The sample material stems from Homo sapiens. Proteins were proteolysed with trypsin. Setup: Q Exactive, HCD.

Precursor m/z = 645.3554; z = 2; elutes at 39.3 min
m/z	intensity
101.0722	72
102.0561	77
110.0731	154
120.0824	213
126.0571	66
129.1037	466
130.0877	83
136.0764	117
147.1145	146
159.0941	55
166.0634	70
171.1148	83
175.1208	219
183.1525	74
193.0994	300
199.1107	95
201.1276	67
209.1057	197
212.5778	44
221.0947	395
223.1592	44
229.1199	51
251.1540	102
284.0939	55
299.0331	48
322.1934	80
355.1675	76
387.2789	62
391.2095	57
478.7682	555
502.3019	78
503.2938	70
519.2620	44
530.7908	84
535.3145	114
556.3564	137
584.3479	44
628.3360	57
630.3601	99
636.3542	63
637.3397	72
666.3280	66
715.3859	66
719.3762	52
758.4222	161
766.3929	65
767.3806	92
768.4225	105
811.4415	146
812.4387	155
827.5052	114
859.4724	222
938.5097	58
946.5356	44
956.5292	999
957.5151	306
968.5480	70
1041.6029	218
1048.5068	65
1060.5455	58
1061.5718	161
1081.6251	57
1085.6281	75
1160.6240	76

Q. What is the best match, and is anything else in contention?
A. GYLPTQQDVLR [high]

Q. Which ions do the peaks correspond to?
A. {"imm. Q": 101.0722, "imm. Y": 136.0764, "y1": 175.1208, "a2": 193.0994, "b2": 221.0947, "y3": 387.2789, "y8(2+)": 478.7682, "y4": 502.3019, "y9(2+)": 535.3145, "y5": 630.3601, "parent-H2O(2+)": 636.3542, "y6": 758.4222, "y7": 859.4724, "y8-H2O": 938.5097, "y8": 956.5292}

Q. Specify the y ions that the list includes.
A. y1, y3, y4, y5, y6, y7, y8 and y9.

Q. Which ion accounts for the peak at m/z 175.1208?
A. The m/z 175.1208 peak is y1, meaning the last residue (R), charge 1+.

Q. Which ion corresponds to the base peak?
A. mz=956.5292; ion=y8; description=the last 8 residues (PTQQDVLR), charge 1+